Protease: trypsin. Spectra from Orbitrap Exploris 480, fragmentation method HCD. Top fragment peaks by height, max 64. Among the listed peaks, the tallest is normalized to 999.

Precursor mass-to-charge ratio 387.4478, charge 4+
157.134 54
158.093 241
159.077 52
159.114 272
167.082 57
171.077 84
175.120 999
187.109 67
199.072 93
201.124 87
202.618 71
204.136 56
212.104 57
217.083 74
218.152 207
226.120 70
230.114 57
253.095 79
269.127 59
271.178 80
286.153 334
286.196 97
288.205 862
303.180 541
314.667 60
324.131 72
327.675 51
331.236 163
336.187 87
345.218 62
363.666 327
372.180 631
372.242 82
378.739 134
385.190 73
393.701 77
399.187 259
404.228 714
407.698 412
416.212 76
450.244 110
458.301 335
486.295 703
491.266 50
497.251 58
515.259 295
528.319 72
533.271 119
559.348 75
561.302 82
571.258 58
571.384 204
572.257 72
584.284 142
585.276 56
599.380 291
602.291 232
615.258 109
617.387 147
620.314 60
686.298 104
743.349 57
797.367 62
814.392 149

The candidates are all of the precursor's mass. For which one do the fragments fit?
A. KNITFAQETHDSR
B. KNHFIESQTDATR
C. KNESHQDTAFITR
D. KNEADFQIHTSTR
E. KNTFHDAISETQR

Option E. b and y ions matched in the spectrum: 1 for A, 3 for B, 2 for C, 1 for D and 12 for E.

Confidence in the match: 99%
Annotated peaks: 175.120 y1, 404.228 y3, 372.180 b6++, 303.180 y2, 407.698 b7++, 286.153 y2-NH3, 363.666 b6-NH3++, 515.259 y4-H2O, 399.187 b7-NH3++, 158.093 y1-NH3, 602.291 y10++, 814.392 b7, 533.271 y4, 199.072 int. SE-H2O, 201.124 int. IS, 253.095 int. HD, 217.083 int. SE, 324.131 int. HDA, 202.618 y3++, 226.120 b2-NH3, 797.367 b7-NH3, 314.667 b5++, 743.349 b6, 230.114 int. TQ, 212.104 int. TQ-H2O, 491.266 b4